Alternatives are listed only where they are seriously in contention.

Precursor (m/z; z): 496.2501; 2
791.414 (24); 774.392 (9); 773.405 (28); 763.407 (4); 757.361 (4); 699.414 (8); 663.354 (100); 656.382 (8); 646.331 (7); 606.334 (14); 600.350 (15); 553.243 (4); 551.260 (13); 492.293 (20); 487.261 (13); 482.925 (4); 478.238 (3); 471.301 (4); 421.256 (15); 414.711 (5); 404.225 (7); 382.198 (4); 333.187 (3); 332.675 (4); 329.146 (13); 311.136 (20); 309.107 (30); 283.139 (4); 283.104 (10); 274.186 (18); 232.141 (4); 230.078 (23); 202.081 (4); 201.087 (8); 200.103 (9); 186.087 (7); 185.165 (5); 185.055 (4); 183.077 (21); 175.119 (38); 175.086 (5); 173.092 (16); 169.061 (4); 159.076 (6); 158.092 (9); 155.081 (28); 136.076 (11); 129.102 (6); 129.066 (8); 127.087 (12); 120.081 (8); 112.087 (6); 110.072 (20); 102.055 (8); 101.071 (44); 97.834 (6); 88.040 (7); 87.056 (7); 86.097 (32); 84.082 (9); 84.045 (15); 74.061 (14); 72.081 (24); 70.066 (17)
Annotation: 72.081 = immonium V, 84.045 = immonium E-H2O, 87.056 = immonium N, 101.071 = immonium Q, 102.055 = a(1), 112.087 = immonium R-NH3, 120.081 = immonium F, 158.092 = y(1)-NH3, 173.092 = a(2), 175.119 = y(1), 183.077 = b(2)-H2O, 186.087 = internal QG, 200.103 = internal AQ, 201.087 = b(2), 274.186 = y(2), 311.136 = b(3)-H2O, 329.146 = b(3), 404.225 = y(3)-NH3, 421.256 = y(3), 492.293 = y(4), 606.334 = y(5), 646.331 = y(6)-NH3, 663.354 = y(6), 774.392 = y(7)-NH3, 791.414 = y(7)
Leading candidate: EAQGNAFVR
Match confidence: 0.99
Other candidates: none
Mods: none
Elemental formula: C42H66N14O14
Monoisotopic mass: 990.4883 Da
Matched intensity: 54%
Observed mass: 990.486 Da
Stretches of unproven order: E1-A2

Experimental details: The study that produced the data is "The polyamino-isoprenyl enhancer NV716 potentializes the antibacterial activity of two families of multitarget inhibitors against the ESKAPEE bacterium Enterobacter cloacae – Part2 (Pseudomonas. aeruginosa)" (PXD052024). Taxonomy: Pseudomonas aeruginosa BWHPSA046. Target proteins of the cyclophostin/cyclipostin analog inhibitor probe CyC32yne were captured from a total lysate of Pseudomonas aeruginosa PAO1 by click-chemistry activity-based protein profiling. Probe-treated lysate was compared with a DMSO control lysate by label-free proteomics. Experimental condition: strain: PAO1; material: total cell lysate; extract: streptavidin enrichment of desthiobiotin-clicked proteins. Enzymatic digestion was performed using trypsin. The peptides were measured on Q Exactive Plus. Fragment peaks have been charge-reduced to 1+ wherever their charge could be determined.